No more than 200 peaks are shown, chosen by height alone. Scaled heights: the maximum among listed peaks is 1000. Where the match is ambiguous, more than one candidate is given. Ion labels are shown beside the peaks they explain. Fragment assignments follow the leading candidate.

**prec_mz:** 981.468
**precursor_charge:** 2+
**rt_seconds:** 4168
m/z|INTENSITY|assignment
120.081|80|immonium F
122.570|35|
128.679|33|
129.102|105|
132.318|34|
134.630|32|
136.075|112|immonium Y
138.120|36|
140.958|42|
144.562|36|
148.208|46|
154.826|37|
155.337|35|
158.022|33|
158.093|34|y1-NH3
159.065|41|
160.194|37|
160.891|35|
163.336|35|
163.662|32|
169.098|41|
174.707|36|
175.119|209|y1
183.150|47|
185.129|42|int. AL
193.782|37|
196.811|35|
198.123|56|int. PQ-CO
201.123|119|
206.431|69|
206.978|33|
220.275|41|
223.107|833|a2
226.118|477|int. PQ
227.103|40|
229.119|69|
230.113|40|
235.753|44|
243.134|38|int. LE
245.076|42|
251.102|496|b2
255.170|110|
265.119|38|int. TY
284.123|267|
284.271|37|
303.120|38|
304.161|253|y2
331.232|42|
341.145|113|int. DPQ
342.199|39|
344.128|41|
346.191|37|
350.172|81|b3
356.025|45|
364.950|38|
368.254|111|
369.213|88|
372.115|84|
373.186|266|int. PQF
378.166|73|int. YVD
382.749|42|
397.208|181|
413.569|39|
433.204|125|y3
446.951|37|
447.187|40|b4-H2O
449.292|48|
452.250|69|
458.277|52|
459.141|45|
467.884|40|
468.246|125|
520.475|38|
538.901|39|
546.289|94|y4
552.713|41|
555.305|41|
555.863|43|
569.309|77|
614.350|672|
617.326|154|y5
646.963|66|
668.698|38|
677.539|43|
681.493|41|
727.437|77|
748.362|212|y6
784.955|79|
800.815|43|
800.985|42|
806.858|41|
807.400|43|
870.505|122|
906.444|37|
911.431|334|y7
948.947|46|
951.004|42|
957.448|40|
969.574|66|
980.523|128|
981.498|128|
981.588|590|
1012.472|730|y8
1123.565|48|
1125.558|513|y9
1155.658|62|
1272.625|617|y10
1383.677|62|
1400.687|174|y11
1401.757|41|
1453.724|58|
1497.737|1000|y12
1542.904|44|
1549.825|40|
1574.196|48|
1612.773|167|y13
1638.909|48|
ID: SYVDPQFLTYMALEER
Confidence: very high
Runners-up: none close
Calculated monoisotopic mass: 1960.9241 Da
Matched intensity: 54%
Order not shown by the fragments: S1-Y2

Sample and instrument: Material from Homo sapiens was analysed. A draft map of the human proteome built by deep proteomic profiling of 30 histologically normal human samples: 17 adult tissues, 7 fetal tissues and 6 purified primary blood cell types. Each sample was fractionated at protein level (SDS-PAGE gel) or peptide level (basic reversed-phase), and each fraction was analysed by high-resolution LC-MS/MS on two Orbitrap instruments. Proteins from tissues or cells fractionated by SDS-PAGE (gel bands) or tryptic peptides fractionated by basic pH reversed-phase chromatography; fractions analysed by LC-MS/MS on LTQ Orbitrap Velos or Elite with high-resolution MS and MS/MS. Precursor fragmentation: HCD.